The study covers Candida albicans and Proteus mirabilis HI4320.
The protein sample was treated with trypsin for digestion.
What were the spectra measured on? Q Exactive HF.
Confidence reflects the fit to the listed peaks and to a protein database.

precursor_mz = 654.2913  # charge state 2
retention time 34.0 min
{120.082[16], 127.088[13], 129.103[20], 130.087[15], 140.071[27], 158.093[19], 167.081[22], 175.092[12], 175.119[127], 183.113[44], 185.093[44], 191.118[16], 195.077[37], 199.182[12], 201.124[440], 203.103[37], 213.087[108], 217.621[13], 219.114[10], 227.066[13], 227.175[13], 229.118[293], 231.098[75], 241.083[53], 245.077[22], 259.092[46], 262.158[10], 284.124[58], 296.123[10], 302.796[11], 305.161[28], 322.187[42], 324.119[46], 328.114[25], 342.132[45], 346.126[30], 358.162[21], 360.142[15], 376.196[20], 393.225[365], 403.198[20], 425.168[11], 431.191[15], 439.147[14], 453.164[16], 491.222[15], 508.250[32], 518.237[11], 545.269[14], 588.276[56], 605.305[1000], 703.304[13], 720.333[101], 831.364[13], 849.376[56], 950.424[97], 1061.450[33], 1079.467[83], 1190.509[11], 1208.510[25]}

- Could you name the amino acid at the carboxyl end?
  Arginine (R).

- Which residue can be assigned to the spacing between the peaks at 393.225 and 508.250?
  They sit 115.025 apart, and that matches aspartate (D) (residue mass 115.027).

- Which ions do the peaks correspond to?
  120.08 = Imm-F, 158.09 = y1-NH3, 175.12 = y1, 185.09 = DP-CO internal, 191.12 = AF-CO internal, 201.12 = a2, 203.10 = ET-CO internal, 213.09 = DP internal, 219.11 = AF internal, 227.07 = ED-H2O internal, 229.12 = b2, 231.10 = ET internal, 241.08 = EE-H2O internal, 245.08 = ED internal, 259.09 = EE internal, 284.12 = PDA internal, 305.16 = y2-NH3, 322.19 = y2, 324.12 = EDP-H2O internal, 328.11 = DPD internal, 342.13 = EDP internal, 346.13 = TED internal, 358.16 = b3, 360.14 = EET internal, 376.20 = y3-NH3, 393.23 = y3, 431.19 = PDAF internal, 491.22 = y4-NH3, 508.25 = y4, 588.28 = y5-NH3, 605.31 = y5, 703.30 = y6-NH3, 720.33 = y6, 831.36 = y7-H2O, 849.38 = y7, 950.42 = y8, 1061.45 = y9-H2O, 1079.47 = y9, 1208.51 = y10

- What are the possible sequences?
  VEETEDPDAFR [99%]

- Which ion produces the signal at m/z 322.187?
  At m/z 322.187: y2, corresponding to the last 2 residues (FR), charge 1+.